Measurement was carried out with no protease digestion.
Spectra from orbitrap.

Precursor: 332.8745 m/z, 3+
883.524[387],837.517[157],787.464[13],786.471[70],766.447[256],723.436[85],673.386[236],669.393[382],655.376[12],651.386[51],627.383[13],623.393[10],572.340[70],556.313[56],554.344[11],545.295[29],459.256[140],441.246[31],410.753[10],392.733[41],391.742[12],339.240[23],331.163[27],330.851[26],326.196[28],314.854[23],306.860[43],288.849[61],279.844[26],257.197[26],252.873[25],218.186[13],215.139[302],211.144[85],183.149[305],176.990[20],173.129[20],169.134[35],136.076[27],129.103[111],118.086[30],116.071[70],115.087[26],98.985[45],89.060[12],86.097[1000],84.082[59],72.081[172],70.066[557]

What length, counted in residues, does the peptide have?
Residues: 9.

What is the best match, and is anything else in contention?
IPIKKSDPV
ID confidence: 99%
Other contenders: n/a

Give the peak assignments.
{"L/I immonium": 86.097, "P immonium": 70.066, "y(8)": 883.524, "int PIKKSD": 669.393, "a(2)": 183.149, "y(2)": 215.139, "y(6)": 673.386, "V immonium": 72.081, "int KKSD": 459.256, "b(2)": 211.144, "y(7)": 786.471, "K-NH3 immonium": 84.082, "y(1)": 118.086, "y(5)": 545.295, "int KSD": 331.163, "int KK": 257.197, "int PIK": 339.240, "b(7)(2+)": 391.742, "y(6)-H2O": 655.376}

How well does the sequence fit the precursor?
Error +0.1 ppm vs. calculated m/z 332.8745.

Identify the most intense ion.
You are looking at L/I immonium at m/z 86.097, which corresponds to the immonium ion of leucine or isoleucine.

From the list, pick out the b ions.
b2 and b7.